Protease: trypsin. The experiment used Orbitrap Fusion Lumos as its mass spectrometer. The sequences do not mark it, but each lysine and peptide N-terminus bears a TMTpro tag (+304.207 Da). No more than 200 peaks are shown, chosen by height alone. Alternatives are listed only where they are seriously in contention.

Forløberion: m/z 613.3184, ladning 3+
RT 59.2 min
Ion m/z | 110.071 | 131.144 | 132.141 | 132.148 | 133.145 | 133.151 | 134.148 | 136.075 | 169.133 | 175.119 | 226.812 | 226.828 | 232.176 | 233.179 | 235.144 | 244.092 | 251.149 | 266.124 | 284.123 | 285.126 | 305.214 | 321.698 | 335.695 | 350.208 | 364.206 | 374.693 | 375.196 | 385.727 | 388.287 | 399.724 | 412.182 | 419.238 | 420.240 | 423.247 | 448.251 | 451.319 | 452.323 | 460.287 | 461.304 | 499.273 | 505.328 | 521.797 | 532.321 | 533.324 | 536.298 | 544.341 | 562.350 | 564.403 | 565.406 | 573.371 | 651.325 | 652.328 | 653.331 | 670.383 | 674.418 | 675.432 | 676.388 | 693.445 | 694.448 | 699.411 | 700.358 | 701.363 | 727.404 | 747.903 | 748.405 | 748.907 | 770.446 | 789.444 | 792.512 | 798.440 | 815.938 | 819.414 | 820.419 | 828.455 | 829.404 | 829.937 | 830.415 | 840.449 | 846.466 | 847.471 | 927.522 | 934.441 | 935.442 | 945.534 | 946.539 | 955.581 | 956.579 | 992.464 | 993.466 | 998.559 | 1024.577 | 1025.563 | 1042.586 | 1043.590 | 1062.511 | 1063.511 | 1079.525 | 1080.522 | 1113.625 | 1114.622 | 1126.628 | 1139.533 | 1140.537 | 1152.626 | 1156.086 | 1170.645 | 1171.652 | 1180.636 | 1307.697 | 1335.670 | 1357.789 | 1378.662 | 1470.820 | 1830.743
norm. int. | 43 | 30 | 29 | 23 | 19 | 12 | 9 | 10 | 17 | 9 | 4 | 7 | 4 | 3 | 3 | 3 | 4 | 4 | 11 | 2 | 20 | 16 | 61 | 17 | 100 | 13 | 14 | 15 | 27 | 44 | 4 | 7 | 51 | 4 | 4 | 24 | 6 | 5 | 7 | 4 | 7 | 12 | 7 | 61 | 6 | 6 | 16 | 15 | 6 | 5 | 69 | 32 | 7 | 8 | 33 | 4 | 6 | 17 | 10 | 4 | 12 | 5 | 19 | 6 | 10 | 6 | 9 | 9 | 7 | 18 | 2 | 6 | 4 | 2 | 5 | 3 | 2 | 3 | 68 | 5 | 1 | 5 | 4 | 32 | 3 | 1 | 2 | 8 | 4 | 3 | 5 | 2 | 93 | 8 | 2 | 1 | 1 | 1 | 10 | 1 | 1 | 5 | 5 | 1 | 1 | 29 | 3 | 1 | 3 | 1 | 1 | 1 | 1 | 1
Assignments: y_1 = 175.12; y_3 = 375.20; y_6 = 700.36; y_7 = 829.40; y_8 = 992.46; y_9 = 1139.53; b_2 = 461.30; b_3 = 562.35; b_4 = 699.41; b_4++ = 350.21; b_5 = 846.47; b_3-H2O = 544.34; b_5-H2O = 828.46; immonium H = 110.07; immonium Y = 136.08; whole tag = 305.21; tag reporter = 131.14; tag reporter = 132.14; tag reporter = 132.15; tag reporter = 133.15; tag reporter = 133.15; tag reporter = 134.15; y_6 isotope = 701.36; y_7 isotope = 830.42; b_5 isotope = 847.47; y_8 isotope = 993.47; y_9 isotope = 1140.54
Peptide candidates:
- GVTHFYEPLDAER (confidence 0.99)
Molecular formula: C77[13C]7H125N19[15N]2O25
Precursor mass error: +0.1 ppm
Intensity explained: 27%
Backbone bonds with an ion: 8 of 12
Residues whose order the peaks leave open: G1-V2, P8-D10, A11-E12
Likely also present: DIHGAPVGDTLTLAR [z=3] - y_4 = 460.29; b_2 = 533.32; y_5 = 573.37; b_3 = 670.38; y_6 = 674.42; b_4 = 727.40; y_7 = 789.44; b_5 = 798.44; y_9 = 945.53; y_10 = 1042.59; y_11 = 1113.63; y_12 = 1170.65; y_13 = 1307.70